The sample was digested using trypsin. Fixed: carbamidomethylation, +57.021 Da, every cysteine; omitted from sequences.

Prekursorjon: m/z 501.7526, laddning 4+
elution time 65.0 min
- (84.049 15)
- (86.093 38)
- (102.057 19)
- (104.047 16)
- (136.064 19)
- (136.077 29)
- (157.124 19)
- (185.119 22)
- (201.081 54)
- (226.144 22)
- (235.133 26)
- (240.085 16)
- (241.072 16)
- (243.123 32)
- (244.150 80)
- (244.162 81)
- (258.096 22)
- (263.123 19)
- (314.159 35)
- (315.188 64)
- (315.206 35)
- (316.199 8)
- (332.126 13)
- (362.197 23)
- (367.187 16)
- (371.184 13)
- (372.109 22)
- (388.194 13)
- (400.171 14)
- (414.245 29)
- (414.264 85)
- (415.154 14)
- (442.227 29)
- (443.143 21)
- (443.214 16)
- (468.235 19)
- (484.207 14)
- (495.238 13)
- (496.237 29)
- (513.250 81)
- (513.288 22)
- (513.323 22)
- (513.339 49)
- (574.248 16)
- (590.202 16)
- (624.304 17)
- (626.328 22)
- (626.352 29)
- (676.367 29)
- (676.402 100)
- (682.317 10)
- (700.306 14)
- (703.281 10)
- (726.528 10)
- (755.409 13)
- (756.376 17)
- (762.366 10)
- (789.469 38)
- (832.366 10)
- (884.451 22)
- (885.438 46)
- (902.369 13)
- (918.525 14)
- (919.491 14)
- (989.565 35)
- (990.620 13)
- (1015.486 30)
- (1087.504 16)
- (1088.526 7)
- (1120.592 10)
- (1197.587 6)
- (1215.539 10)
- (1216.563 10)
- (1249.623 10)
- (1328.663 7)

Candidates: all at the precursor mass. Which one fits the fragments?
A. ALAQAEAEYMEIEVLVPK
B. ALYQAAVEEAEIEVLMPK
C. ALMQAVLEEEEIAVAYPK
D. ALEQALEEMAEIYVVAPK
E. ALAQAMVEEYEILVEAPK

Chosen: D (ALEQALEEMAEIYVVAPK).

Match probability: 0.99
Annotation: [(676.402, "y6"), (414.264, "y4"), (244.162, "y2"), (513.339, "y5"), (315.206, "y3"), (989.565, "y9"), (1015.486, "b9"), (442.227, "b4"), (496.237, "b5-NH3"), (626.352, "b6"), (136.077, "imm. Y"), (884.451, "b8"), (443.214, "internal ALEE"), (918.525, "y8"), (332.126, "internal EMA"), (1215.539, "b11"), (1120.592, "y10"), (1328.663, "b12")]